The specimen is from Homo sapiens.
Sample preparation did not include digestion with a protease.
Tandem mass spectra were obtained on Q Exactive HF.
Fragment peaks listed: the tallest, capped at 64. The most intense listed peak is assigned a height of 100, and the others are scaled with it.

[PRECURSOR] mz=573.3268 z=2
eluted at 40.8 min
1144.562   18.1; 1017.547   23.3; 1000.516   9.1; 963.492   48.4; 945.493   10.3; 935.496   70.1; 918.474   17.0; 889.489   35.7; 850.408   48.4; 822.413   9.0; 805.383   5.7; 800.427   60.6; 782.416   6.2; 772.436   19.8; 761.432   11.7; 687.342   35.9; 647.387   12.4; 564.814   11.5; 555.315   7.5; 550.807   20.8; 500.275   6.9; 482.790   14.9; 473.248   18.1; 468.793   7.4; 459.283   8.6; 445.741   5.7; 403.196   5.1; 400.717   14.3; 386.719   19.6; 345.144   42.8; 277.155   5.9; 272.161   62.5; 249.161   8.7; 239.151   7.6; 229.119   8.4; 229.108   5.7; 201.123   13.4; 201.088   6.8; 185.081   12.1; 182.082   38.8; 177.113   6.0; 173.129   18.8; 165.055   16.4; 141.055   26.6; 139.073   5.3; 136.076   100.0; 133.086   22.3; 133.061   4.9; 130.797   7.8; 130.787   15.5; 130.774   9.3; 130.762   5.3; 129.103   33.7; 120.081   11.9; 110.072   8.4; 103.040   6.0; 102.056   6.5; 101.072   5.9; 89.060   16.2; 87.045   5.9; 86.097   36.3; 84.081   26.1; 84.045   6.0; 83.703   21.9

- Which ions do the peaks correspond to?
  y1 +Y: 182.08
y5: 647.39
y6 +N: 761.43
y7 +Q: 889.49
y8 +Q: 1017.55
b8 2+: 482.79
y8-NH3: 1000.52
b2-H2O: 239.15
precursor-NH3 2+: 564.81
Imm-Q-NH3: 84.05
Imm-K-NH3: 84.08
Imm-L/I: 86.10
Imm-Q: 101.07
Imm-Y: 136.08

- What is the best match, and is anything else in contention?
  KQQNPRLVY, probability 99%

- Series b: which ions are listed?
  b8.